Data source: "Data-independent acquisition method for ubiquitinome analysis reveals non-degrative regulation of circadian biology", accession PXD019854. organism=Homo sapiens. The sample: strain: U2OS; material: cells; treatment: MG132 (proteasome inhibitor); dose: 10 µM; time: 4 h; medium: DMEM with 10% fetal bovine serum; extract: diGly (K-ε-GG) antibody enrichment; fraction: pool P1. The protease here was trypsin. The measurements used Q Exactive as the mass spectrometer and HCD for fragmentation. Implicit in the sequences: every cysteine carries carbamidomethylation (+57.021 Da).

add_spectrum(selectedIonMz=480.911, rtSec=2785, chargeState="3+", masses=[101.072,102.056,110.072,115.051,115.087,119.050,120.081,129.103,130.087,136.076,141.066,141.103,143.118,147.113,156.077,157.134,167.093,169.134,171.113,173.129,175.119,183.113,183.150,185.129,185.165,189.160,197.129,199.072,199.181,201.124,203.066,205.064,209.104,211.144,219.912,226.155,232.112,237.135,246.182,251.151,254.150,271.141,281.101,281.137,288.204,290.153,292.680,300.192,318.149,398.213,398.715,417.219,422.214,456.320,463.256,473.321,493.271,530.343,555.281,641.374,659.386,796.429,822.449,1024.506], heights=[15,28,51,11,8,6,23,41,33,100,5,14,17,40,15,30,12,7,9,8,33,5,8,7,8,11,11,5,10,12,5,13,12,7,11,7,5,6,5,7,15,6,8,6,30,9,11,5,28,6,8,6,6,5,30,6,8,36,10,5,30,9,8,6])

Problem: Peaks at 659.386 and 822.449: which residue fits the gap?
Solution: The spacing of 163.063 matches tyrosine (Y), whose residue mass is 163.063.

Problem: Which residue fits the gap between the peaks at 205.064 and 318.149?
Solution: Here the gap is 113.085, a match for leucine or isoleucine (L/I) with its residue mass of 113.084.

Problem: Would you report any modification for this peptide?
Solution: Yes, the peptide has oxidation on M1 and a diglycine remnant of ubiquitin on K9.

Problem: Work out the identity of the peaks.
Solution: imm(E) (102.06); imm(Y) (136.08); b(2)-CH4SO (141.07); y(1) (175.12); b(2) (205.06); b(3)-CH4SO (254.15); y(2) (288.20); a(3) (290.15); IVS internal (300.19); b(3) (318.15); b(4) (417.22); y(3) (530.34); b(6)-CH4SO (555.28); y(4)-H2O (641.37); y(4) (659.39); y(5) (822.45); y(7) (1024.51)

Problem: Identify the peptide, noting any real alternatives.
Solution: M[+15.9949]GIVSDYEK[+114.0429]IR (prob. 0.99)

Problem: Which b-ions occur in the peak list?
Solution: b2, b3 and b4.